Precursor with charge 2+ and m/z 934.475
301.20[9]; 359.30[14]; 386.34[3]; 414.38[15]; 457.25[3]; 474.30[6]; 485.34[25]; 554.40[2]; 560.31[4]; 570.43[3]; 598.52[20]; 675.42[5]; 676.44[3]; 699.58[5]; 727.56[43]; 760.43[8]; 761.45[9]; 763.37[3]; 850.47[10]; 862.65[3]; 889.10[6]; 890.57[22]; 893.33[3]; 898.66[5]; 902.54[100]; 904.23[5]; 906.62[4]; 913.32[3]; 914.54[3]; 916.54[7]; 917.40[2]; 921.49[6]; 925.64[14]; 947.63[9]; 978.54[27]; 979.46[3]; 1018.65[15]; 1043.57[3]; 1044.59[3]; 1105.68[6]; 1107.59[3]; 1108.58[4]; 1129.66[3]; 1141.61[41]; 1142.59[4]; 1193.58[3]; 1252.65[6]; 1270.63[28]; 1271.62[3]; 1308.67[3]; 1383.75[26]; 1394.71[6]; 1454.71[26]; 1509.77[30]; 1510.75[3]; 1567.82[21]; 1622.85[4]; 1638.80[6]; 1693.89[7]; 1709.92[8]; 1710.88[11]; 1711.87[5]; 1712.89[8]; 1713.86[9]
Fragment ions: {"y3": 359.30, "y4": 474.30, "y6": 763.37, "y7": 850.47, "y8": 921.49, "y9": 978.54, "y10": 1141.61, "y11": 1270.63, "y12": 1383.75, "y13": 1454.71, "y14": 1567.82, "b1": 301.20, "b2": 414.38, "b3": 485.34, "b4": 598.52, "b5": 727.56, "b6": 890.57, "b7": 947.63, "b8": 1018.65, "b9": 1105.68, "b11": 1394.71, "b12": 1509.77, "b13": 1622.85, "b14": 1693.89, "y11-H2O": 1252.65, "a2": 386.34, "a4": 570.43, "a5": 699.58, "a6": 862.65, "parent-H2O++": 925.64, "y9 M+1": 979.46, "y10 M+1": 1142.59, "y11 M+1": 1271.62, "b12 M+1": 1510.75}
Suggested sequence: [TMT6plex]-ALALEYGASC[Carbamidomethyl]EDIAR - 0.99
PTMs: a TMT 6/10/11-plex tag on the N-terminus and carbamidomethylation on C10
Theoretical neutral mass: 1866.9349 Da
Measured neutral mass: 1866.935 Da

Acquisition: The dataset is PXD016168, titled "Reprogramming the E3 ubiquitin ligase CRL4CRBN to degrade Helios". Sample source (organism): Homo sapiens. Sample conditions: run type: fraction series; strain: Jurkat; material: cells; health: T-cell acute lymphoblastic leukemia cell line; time: 4 hours; tmt channels: vehicle (DMSO) x3, ALV1 1 µM, ALV2 1 µM; fraction: 21. Digestion enzyme: trypsin. The spectra come from Orbitrap Fusion Lumos, and fragmentation was by CID. Expect fragment mass errors of up to 0.5 m/z.